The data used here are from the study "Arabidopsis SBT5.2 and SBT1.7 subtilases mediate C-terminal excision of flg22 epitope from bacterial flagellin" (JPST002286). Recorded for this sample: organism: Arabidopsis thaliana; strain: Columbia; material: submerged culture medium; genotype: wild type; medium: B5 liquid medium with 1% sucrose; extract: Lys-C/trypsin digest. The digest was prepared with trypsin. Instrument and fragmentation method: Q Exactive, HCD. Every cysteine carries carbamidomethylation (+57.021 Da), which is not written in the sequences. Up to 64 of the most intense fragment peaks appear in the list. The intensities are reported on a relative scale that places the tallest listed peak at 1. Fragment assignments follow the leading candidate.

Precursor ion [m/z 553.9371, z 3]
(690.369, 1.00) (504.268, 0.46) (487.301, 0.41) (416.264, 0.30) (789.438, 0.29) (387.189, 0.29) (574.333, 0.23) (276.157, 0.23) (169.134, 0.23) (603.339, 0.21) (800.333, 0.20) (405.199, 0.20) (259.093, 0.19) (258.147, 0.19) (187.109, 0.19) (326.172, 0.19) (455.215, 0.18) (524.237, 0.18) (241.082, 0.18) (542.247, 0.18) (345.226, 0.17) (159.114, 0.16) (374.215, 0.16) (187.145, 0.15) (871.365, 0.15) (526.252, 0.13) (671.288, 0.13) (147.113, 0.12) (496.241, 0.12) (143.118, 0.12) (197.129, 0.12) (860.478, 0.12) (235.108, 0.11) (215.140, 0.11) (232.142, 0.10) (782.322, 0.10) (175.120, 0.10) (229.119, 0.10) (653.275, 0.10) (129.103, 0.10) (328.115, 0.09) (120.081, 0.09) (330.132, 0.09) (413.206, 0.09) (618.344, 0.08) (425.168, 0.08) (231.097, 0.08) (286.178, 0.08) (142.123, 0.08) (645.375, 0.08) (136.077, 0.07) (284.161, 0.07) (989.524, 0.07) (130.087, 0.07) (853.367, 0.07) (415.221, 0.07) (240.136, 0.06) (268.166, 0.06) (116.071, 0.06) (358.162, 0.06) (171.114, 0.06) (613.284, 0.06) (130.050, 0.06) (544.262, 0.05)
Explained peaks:
147.11 y1 +K
276.16 y2 +E
405.20 y3 +E
504.27 y4 +V
603.34 y5 +V
690.37 y6 +S
789.44 y7 +V
860.48 y8 +A
989.52 y9 +E
259.09 b2 +EE
542.25 b5 +SPV
671.29 b6 +E
800.33 b7 +E
871.37 b8 +A
129.10 y1-18
130.09 y1-17
258.15 y2-18
387.19 y3-18
241.08 b2-18
328.12 b3-18
425.17 b4-18
524.24 b5-18
653.28 b6-18
782.32 b7-18
853.37 b8-18
231.10 a2
143.12 internal AV-28
159.11 internal VS-28
169.13 internal PV-28
171.11 internal AV
187.11 internal VS
197.13 internal PV
229.12 internal VE
268.17 internal VSV-18
284.16 internal SPV
286.18 internal VSV
326.17 internal PVE
330.13 internal EEA
358.16 internal VEE
413.21 internal ESPV
415.22 internal SVVE
455.22 internal PVEE
526.25 internal PVEEA
Candidate sequences:
1. EESPVEEAVSVVEEK | 99%
Modified residues: none | Calculated mass: 1658.7887 Da | Matched intensity: 73% | Cleavages seen: 11 of 14 | Neutral mass: 1658.789 Da